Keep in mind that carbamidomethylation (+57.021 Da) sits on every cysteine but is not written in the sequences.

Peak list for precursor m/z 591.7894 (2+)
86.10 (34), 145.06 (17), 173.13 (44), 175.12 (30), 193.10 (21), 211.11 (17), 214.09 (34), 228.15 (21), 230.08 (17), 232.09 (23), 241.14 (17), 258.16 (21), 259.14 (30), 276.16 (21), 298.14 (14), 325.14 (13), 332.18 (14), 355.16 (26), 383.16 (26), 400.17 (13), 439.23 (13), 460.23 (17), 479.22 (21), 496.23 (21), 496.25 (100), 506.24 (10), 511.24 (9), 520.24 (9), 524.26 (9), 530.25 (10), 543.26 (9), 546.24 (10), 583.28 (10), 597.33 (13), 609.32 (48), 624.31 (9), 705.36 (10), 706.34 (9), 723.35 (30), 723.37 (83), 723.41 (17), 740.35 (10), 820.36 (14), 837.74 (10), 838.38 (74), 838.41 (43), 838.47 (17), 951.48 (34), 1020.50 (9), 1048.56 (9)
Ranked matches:
1. SGSLDNLGYTR (very high, 99%)
Mass error: -2.9 ppm | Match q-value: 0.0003 | Precursor neutral mass: 1181.564 Da | Residues the ladder does not order: S1-S3, N6-L7
Fragment assignments:
175.12 y1
214.09 b3-H2O
230.08 internal DN
232.09 b3
258.16 y2-H2O
259.14 y2-NH3
276.16 y2
439.23 y3
479.22 y4-NH3
496.25 y4
583.28 parent-NH3^2+
705.36 y6-H2O
706.34 y6-NH3
723.37 y6
838.41 y7
951.48 y8
1020.50 y9-H2O

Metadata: Experimental condition: organism: Helicobacter pylori. Enzyme used for proteolysis: trypsin.